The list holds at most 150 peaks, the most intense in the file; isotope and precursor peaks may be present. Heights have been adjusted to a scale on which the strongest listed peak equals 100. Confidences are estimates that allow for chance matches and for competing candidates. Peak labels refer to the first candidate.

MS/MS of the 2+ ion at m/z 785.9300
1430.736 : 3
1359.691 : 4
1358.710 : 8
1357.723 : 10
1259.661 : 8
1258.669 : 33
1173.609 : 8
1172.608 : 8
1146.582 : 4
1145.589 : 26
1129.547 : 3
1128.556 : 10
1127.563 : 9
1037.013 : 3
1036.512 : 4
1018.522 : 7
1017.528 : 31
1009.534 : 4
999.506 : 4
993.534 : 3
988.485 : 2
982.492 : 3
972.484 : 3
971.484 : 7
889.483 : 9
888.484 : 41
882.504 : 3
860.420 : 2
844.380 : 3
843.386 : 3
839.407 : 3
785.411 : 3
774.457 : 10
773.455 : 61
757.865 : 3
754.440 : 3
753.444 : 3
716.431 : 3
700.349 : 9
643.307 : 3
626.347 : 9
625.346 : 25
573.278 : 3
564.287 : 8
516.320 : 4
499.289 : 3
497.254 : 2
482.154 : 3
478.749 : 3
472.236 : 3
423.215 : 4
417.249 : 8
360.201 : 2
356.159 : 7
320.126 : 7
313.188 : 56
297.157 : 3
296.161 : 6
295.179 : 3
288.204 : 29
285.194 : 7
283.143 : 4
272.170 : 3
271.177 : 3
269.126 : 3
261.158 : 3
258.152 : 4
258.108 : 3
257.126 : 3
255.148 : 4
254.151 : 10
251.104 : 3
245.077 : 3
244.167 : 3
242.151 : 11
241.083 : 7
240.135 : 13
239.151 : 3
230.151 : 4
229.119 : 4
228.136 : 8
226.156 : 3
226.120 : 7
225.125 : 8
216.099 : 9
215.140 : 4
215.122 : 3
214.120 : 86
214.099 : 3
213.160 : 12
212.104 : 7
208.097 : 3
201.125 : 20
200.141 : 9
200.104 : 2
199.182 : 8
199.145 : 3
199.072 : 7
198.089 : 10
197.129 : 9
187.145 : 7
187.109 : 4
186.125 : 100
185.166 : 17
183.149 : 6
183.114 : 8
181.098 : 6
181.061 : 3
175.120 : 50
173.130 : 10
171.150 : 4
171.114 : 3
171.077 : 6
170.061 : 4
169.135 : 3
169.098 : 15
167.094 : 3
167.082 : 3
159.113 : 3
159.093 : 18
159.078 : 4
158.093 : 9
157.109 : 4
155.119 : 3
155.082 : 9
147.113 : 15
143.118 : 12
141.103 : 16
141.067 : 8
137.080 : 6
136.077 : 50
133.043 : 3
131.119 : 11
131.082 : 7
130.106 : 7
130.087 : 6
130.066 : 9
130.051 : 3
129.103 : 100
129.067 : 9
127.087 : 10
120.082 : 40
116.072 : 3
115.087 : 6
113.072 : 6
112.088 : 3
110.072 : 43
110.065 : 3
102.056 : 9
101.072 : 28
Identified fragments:
- 101.072: immonium Q
- 102.056: immonium E
- 112.088: immonium R-NH3
- 157.109: y1-H2O
- 158.093: y1-NH3
- 171.150: int(VV-CO)
- 173.130: int(SL-CO)
- 175.120: y1
- 183.114: int(SL-H2O)
- 185.166: int(VI-CO)
- 186.125: a2
- 199.145: int(VV)
- 201.125: int(SL)
- 213.160: int(VI)
- 214.120: b2
- 215.122: b2 iso1
- 229.119: int(VE)
- 242.151: int(IQ)
- 245.077: int(EN[Deamidated])
- 258.108: int(QE)
- 271.177: y2-NH3
- 285.194: a3
- 288.204: y2
- 295.179: b3-H2O
- 296.161: b3-NH3
- 313.188: b3
- 417.249: y3
- 499.289: y4-NH3
- 516.320: y4
- 564.287: y10-H2O^2
- 716.431: y6
- 773.455: y7
- 774.457: y7 iso1
- 888.484: y8
- 889.483: y8 iso1
- 999.506: y9-H2O
- 1017.528: y9
- 1018.522: y9 iso1
- 1128.556: y10-NH3
- 1145.589: y10
- 1258.669: y11
Proposed peptides:
- NVVIQEN[Deamidated]GSLVEIR (prob. 99%)
Error: +5.9 ppm
Backbone bonds with an ion: 11 of 13
Organism: Homo sapiens

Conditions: Derived from Homo sapiens. Sample conditions: material: peripheral blood mononuclear cells; treatment: untreated control; extract: cytoplasmic proteins; method: LC-MS/MS, Q Exactive. Fragmentation was carried out by HCD.